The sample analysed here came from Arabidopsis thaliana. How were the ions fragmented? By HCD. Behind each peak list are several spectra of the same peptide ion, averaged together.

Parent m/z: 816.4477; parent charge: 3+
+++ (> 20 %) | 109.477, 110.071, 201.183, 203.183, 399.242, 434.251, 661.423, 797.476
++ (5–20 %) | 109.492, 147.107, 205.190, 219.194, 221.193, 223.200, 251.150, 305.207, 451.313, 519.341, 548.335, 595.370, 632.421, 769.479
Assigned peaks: {"451.313": "y1", "595.370": "y3", "434.251": "b1", "797.476": "b4", "399.242": "b4 2+", "548.335": "b7 2+", "519.341": "a2", "632.421": "a3", "769.479": "a4", "251.150": "int(LH)", "110.071": "immonium H", "305.207": "tag ion"}
Best match: (+304.21)-EILHIQGGQC(+57.02)GNQIGSK(+304.21) [highly likely, 90%]
Chemical formula: C90[13C]14H175N31[15N]2O32S | Share of listed intensity explained: 63% | Order not fixed by the main ion series: I2-H4, I5-G7, G8-I14, G15-S16